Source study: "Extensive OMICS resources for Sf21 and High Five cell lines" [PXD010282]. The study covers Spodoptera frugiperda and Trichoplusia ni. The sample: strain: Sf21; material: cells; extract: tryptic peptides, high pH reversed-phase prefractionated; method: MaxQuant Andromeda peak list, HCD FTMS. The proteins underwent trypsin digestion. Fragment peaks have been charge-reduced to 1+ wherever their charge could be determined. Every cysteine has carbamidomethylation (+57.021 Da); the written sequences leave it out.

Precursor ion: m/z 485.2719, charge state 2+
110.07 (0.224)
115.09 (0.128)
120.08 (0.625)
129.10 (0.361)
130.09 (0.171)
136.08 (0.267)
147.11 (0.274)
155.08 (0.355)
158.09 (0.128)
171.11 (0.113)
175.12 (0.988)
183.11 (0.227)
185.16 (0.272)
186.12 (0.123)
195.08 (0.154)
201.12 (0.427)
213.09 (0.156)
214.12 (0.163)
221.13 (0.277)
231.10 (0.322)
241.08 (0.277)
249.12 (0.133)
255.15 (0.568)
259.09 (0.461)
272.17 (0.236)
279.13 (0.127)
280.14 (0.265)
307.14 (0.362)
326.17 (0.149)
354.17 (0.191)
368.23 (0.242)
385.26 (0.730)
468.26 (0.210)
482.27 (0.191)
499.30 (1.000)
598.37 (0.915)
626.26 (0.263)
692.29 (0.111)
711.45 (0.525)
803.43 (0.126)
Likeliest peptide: EEIVNPLR [secure]
PTMs: none
Calculated monoisotopic mass: 968.5291 Da
Intensity explained: 49%
Observed mass: 968.529 Da
Fragment matches: 175.12: y1 +R, 385.26: y3 +PL, 499.30: y4 +N, 598.37: y5 +V, 711.45: y6 +I, 259.09: b2 +EE, 158.09: y1-17, 368.23: y3-17, 482.27: y4-17, 241.08: b2-18, 354.17: b3-18, 231.10: a2, 186.12: internal VN-28, 214.12: internal VN